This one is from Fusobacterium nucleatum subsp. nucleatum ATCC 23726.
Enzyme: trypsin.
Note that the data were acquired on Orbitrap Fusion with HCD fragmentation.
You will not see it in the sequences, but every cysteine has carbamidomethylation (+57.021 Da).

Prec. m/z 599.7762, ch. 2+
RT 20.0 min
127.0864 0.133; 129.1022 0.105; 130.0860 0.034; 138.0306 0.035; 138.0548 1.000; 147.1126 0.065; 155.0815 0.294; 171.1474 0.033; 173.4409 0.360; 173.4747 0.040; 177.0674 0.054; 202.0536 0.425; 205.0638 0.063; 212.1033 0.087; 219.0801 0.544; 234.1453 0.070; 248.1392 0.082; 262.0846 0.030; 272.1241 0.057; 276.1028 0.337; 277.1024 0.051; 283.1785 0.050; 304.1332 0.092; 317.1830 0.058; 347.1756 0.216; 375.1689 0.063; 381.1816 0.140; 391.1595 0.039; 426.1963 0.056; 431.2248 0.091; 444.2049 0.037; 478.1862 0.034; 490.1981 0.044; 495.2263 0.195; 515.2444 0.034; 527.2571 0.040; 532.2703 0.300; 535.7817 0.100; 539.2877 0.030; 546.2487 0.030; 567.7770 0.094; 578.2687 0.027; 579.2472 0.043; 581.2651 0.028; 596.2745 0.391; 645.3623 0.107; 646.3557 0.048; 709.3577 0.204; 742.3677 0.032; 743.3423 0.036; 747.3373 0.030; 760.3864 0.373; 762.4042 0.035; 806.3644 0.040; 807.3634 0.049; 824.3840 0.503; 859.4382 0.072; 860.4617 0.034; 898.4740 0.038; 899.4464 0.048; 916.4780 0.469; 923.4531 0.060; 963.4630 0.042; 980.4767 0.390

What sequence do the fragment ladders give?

Given a precursor m/z of 599.7762 and a charge of 2+, the neutral mass equals 1197.538 Da.

From a start of water plus a proton (19.018), the y ions read from the C-terminal end:
y1 147.1126: +128.0948 = K
y2 234.1453: +87.0327 = S
y3 381.1816: +147.0363 = M(+15.99)
y4 495.2263: +114.0447 = N
y5 596.2745: +101.0482 = T
y6 709.3577: +113.0832 = L/I
y7 824.3840: +115.0263 = D
y8 923.4531: +99.0691 = V
y9 980.4767: +57.0236 = G
From the final y ion to the whole peptide (MH+): 218.07 = maybe A + M(+15.99), or M + S; order not shown

b ladder, read from the N-terminal end, beginning with a proton (1.007):
b2 219.0801: +218.0728 = maybe A + M(+15.99), or M + S; order not shown
b3 276.1028: +57.0227 = G
b4 375.1689: +99.0661 = V
b5 490.1981: +115.0292 = D

These singly charged ions give only part of the sequence: <218.0728>GVDLTNM(ox)SK. L stands for leucine or isoleucine, which have the same mass.

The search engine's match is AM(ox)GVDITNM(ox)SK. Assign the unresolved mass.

Gap 218.0728 -> AM(ox) (218.073)
Calculated mass 1197.537 Da; observed 1197.538 Da.

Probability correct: 99%
Interpreted peaks: 129.1022 is y1-H2O | 130.0860 is y1-NH3 | 147.1126 is y1 | 155.0815 is b2-CH4SO | 212.1033 is b3-CH4SO | 219.0801 is b2 | 234.1453 is y2 | 272.1241 is GVD internal | 276.1028 is b3 | 304.1332 is M(ox)GV internal | 317.1830 is y3-CH4SO | 347.1756 is a4 | 375.1689 is b4 | 381.1816 is y3 | 426.1963 is b5-CH4SO | 431.2248 is y4-CH4SO | 490.1981 is b5 | 495.2263 is y4 | 532.2703 is y5-CH4SO | 539.2877 is b6-CH4SO | 567.7770 is prec-CH4SO 2+ | 578.2687 is y5-H2O | 579.2472 is y5-NH3 | 596.2745 is y5 | 645.3623 is y6-CH4SO | 709.3577 is y6 | 760.3864 is y7-CH4SO | 806.3644 is y7-H2O | 807.3634 is y7-NH3 | 824.3840 is y7 | 916.4780 is y9-CH4SO | 923.4531 is y8 | 980.4767 is y9